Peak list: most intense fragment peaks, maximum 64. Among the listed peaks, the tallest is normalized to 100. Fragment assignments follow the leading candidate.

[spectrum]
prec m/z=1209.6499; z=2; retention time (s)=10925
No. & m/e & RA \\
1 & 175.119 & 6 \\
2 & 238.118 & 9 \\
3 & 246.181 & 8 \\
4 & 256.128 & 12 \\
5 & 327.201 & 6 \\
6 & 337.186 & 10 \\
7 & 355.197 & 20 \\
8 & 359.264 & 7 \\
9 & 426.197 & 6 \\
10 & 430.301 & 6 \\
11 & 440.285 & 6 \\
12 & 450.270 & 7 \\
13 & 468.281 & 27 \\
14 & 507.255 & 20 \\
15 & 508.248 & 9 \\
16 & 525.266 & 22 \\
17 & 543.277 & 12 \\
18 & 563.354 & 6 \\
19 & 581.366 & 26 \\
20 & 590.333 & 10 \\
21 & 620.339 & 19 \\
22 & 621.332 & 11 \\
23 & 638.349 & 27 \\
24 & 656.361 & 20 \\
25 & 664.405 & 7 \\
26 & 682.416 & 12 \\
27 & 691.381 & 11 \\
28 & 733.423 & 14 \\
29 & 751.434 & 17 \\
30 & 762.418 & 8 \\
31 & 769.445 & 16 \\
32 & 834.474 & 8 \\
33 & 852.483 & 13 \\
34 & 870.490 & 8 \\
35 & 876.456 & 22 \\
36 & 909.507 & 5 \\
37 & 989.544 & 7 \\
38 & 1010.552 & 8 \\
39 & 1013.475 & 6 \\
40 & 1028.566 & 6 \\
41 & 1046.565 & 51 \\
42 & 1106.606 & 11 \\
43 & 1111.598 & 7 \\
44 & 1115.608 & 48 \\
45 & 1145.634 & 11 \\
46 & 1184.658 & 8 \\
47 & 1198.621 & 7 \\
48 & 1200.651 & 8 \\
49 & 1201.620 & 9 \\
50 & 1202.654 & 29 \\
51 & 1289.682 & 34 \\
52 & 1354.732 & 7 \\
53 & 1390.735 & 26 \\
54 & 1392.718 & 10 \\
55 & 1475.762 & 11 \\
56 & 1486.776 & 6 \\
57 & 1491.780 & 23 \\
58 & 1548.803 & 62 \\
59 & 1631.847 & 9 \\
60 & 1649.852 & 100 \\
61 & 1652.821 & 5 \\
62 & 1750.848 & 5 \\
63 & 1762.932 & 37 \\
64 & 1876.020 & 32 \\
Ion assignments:
* 246.181 = y2
* 359.264 = y3
* 430.301 = y4
* 590.333 = y5
* 691.381 = y6
* 762.418 = y7
* 876.456 = y8
* 989.544 = y9
* 1046.565 = y10
* 1145.634 = y11
* 1202.654 = y12
* 1289.682 = y13
* 1390.735 = y14
* 1491.780 = y15
* 1548.803 = y16
* 1649.852 = y17
* 1762.932 = y18
* 1876.020 = y19
* 1115.608 = y23²⁺
* 543.277 = b6
* 656.361 = b7
* 769.445 = b8
* 870.490 = b9
* 1028.566 = b11
* 1631.847 = y17-H2O
* 1106.606 = y23-H2O²⁺
* 426.197 = b5-H2O
* 525.266 = b6-H2O
* 638.349 = b7-H2O
* 751.434 = b8-H2O
* 852.483 = b9-H2O
* 909.507 = b10-H2O
* 1010.552 = b11-H2O
* 1111.598 = b12-H2O
* 1198.621 = b13-H2O
* 1200.651 = precursor-H2O²⁺
* 238.118 = internal TPG-H2O
* 256.128 = internal TPG
* 327.201 = internal GVGL
* 355.197 = internal PGTV
* 468.281 = internal PGTVL
* 581.366 = internal PGTVLI
Interpretation: STPGTVLITGTTSGVGLNATC[Carbamidomethyl]ALVK (0.99)
Mods: carbamidomethylation on C21 | Monoisotopic mass: 2417.2836 Da | Mass error: +0.7 ppm | Bonds covered: 19 of 24 | Order not shown by the fragments: S1-T2, P3-V6, V24-K25

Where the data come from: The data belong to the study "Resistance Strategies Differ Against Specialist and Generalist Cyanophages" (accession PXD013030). Recorded for this sample: organism: Synechococcus; treatment: uninfected. Enzymatic digestion was performed using trypsin. Acquisition details: instrument Q Exactive, fragmentation HCD.